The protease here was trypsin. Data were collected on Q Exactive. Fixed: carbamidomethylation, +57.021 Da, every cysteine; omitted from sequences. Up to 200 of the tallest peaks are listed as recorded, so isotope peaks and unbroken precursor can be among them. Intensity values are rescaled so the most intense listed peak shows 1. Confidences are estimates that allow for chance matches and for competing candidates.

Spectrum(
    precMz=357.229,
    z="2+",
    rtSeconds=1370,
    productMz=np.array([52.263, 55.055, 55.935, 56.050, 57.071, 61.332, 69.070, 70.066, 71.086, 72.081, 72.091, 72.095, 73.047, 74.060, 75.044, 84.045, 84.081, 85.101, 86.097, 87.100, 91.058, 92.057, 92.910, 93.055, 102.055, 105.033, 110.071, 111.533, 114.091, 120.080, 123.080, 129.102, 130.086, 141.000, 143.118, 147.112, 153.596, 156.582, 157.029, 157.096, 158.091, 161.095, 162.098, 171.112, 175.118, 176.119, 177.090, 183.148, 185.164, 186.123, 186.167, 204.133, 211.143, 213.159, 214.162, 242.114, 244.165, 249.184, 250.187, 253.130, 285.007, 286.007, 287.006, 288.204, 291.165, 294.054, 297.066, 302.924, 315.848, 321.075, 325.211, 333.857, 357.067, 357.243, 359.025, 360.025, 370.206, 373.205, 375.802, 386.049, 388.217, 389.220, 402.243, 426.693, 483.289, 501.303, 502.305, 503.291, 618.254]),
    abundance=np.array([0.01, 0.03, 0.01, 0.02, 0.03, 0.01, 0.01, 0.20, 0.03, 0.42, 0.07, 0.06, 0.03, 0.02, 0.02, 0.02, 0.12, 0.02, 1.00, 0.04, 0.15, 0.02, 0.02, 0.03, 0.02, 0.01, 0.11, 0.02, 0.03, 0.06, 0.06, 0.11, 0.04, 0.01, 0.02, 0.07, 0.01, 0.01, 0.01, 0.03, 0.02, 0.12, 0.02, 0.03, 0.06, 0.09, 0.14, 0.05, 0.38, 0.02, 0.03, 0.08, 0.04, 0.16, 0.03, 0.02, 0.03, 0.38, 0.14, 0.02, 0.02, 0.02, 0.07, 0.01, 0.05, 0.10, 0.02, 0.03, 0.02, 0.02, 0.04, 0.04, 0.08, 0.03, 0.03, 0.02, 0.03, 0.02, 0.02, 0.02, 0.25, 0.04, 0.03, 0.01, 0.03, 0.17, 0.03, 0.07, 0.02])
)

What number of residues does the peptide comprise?
A total of 7 residues.

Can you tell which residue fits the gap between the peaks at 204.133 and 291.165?
With a residue mass of 87.032, serine (S) matches the gap of 87.032.

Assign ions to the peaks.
{"70.066": "P immonium", "72.081": "V immonium", "84.081": "K-NH3 immonium", "86.097": "L/I immonium", "87.100": "L/I immonium 13C", "129.102": "y1-H2O+", "130.086": "y1-NH3+", "147.112": "y1+", "183.148": "int(LP-CO)", "185.164": "a2+", "186.123": "y2-H2O+", "186.167": "a2+ 13C", "204.133": "y2+", "211.143": "int(LP)", "213.159": "b2+", "214.162": "b2+ 13C", "242.114": "int(PSG)", "291.165": "y3+", "370.206": "y4-H2O+", "388.217": "y4+", "389.220": "y4+ 13C", "483.289": "y5-H2O+", "501.303": "y5+", "502.305": "y5+ 13C"}

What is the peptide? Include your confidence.
IVLPSGK (very high)

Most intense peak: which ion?
The signal at m/z 86.097 is annotated L/I immonium: the immonium ion of leucine or isoleucine.

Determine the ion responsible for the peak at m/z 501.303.
The annotation at m/z 501.303 is y5+, which stands for the last 5 residues (LPSGK), charge 1+.

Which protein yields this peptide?
FAD-binding FR-type domain-containing protein (NITMOv2_1592, A0A0K2GAL9), residues 44 to 50.

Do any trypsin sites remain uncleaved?
Missed cleavages: none.